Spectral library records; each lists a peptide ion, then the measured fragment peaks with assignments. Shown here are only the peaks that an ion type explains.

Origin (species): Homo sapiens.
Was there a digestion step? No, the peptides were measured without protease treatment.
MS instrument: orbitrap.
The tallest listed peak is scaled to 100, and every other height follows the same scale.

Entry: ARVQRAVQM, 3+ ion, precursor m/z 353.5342
112.087;3 "Imm-R-NH3"
150.058;18 "y1"
211.119;8 "b2-NH3"
228.146;7 "b2"
261.091;3 "y2-NH3"
297.677;8 "b5-NH3++"
333.196;3 "b6-NH3++"
594.347;9 "b5-NH3"
611.373;68 "b5"
665.385;14 "b6-NH3"
682.404;46 "b6"
753.483;100 "a7"
781.478;26 "b7"
881.542;41 "a8"
909.536;27 "b8"
Match confidence: 0.98

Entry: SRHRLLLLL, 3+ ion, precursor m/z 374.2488
132.102;17 "y1"
227.114;5 "b2-NH3"
244.141;1 "b2"
260.641;4 "b4-NH3++"
520.274;2 "b4-NH3"
537.296;13 "b4"
622.390;5 "a5"
633.358;13 "b5-NH3"
650.381;9 "b5"
735.473;35 "a6"
746.442;12 "b6-NH3"
763.469;47 "b6"
848.560;100 "a7"
859.526;3 "b7-NH3"
860.560;1 "y7-NH3"
876.554;38 "b7"
961.641;34 "a8"
989.633;4 "b8"
Match confidence: 0.99

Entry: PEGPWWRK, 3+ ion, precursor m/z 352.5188
129.102;56 "y1-H2O"
159.092;90 "Imm-W"
199.108;30 "a2"
227.103;17 "b2"
284.125;39 "b3"
303.213;26 "y2"
386.717;33 "y5++"
415.228;17 "y6++"
470.743;15 "y7-H2O++"
489.293;100 "y3"
675.373;87 "y4"
772.425;14 "y5"
Match confidence: 0.99

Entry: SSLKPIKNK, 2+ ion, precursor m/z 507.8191
129.102;100 "y1-H2O"
130.086;11 "y1-NH3"
147.076;6 "a2"
147.113;11 "y1"
175.071;6 "b2"
244.129;5 "y2-NH3"
261.156;13 "y2"
270.145;4 "b3-H2O"
371.240;3 "y3-H2O"
372.224;4 "y3-NH3"
389.251;7 "y3"
502.336;3 "y4"
513.304;3 "b5"
582.358;7 "y5-NH3"
599.387;33 "y5"
626.388;4 "b6"
727.482;7 "y6"
Match confidence: 0.99